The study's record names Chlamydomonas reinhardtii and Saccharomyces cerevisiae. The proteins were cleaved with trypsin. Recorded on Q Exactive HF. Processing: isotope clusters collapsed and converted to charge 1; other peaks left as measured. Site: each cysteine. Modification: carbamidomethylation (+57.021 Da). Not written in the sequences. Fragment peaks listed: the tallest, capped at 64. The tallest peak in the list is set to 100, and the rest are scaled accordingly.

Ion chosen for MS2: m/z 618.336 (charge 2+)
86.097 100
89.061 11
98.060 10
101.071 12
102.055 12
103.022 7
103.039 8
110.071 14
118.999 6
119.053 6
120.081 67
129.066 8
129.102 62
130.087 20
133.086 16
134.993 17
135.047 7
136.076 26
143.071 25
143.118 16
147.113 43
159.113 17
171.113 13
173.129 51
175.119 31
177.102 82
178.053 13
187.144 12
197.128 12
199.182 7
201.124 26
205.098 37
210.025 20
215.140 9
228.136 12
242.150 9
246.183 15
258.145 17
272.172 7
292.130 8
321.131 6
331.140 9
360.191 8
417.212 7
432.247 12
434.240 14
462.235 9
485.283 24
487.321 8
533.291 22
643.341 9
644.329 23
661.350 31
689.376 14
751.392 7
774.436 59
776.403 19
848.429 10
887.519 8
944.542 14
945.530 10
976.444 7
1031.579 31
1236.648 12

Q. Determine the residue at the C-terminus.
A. Lysine [K].

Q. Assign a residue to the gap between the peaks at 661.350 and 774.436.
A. The gap comes to 113.086. The residue that fits is leucine or isoleucine (L/I), residue mass 113.084.

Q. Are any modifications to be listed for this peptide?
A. No, nothing to report.

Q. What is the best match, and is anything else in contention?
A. GFSGLIQTGEVK (confidence 99%)

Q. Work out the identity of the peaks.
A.
147.113	y1
246.183	y2
432.247	y4
533.291	y5
661.350	y6
774.436	y7
887.519	y8
944.542	y9
1031.579	y10
205.098	b2
292.130	b3
462.235	b5
129.102	y1-H2O
130.087	y1-NH3
643.341	y6-H2O
644.329	y6-NH3
331.140	b4-H2O
177.102	a2
434.240	a5
143.118	internal-GL-CO
171.113	internal-GL
242.150	internal-IQ
258.145	internal-SGL
86.097	immonium L/I
101.071	immonium Q
102.055	immonium E
120.081	immonium F

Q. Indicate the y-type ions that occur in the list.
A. y1, y2, y4, y5, y6, y7, y8, y9 and y10.